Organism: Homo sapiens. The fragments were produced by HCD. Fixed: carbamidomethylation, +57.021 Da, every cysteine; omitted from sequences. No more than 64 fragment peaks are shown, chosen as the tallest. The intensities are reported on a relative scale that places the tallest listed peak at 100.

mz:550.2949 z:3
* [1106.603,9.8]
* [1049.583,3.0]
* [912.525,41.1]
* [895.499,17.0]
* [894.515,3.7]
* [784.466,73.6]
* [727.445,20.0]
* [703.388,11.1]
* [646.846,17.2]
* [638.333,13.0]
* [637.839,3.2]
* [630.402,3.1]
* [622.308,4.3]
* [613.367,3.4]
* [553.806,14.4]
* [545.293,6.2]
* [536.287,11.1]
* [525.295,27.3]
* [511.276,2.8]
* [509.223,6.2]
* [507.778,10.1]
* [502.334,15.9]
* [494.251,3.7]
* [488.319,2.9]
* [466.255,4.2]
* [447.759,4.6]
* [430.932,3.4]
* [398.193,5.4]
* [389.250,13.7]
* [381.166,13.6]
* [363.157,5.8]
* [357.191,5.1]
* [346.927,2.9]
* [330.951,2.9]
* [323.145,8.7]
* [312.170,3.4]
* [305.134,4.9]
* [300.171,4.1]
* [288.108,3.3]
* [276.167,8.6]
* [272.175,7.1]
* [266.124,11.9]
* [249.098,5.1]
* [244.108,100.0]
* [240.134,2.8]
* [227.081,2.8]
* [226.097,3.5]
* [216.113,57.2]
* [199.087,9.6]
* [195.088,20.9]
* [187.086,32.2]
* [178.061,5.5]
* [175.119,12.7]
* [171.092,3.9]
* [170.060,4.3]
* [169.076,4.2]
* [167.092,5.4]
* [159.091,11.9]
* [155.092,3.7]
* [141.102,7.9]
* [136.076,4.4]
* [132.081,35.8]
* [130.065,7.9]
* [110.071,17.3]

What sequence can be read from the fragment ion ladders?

Precursor m/z = 550.2949, charge = 3+, neutral mass = 1647.863 Da.

Series: y; read from: C-terminus; start: water plus a proton (19.018):
y1 175.119: +156.101 = R
y2 276.167: +101.048 = T
y3 389.250: +113.083 = L/I
y4 502.334: +113.084 = L/I
y6 727.445: +225.111 = maybe P + Q; order not shown
y7 784.466: +57.021 = G
y8 912.525: +128.059 = Q
y9 1049.583: +137.058 = H
y10 1106.603: +57.020 = G
Step from the final y ion to the whole peptide (MH+): 542.27 = a gap (residues unknown)

b series, N-terminal residue first, counted from a proton (1.007):
b2 244.108: +243.101 = maybe D + Q, or E + N, or G + W; order not shown
b3 357.191: +113.083 = L/I

Between the cleavages of b 357.191 and y 1106.603, by the precursor mass: 186.08 = W

These steps get as far as (243.101 Da)LWGHQG(225.111 Da)LLTR, leaving the gaps open. I and L are not distinguished.

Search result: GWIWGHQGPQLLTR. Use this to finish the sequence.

GW weighs 243.101, for the gap of 243.101.
PQ weighs 225.111, for the gap of 225.111.
Total: 1647.863 Da calculated, 1647.863 Da from the precursor.

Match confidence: 0.98
Peak assignments:
| m/z | ion |
|---|---|
| 244.108 | b2 |
| 784.466 | y7 |
| 216.113 | a2 |
| 912.525 | y8 |
| 525.295 | y9 2+ |
| 195.088 | internal-GH |
| 727.445 | y6 |
| 110.071 | Imm-H |
| 646.846 | y11 2+ |
| 895.499 | y8-NH3 |
| 502.334 | y4 |
| 553.806 | y10 2+ |
| 389.250 | y3 |
| 381.166 | internal-WGH |
| 638.333 | y11-NH3 2+ |
| 175.119 | y1 |
| 266.124 | internal-HQ |
| 159.091 | Imm-W |
| 703.388 | y12 2+ |
| 1106.603 | y10 |
| 323.145 | internal-GHQ |
| 276.167 | y2 |
| 272.175 | internal-WI-CO |
| 545.293 | y10-NH3 2+ |
| 509.223 | internal-WGHQ |
| 167.092 | internal-GH-CO |
| 357.191 | b3 |
| 447.759 | y8-H2O 2+ |
| 622.308 | b11-NH3 2+ |
| 300.171 | internal-WI |
| 494.251 | internal-IWGH |
| 894.515 | y8-H2O |
| 226.097 | b2-H2O |
| 613.367 | y5-NH3 |
| 637.839 | y11-H2O 2+ |
| 1049.583 | y9 |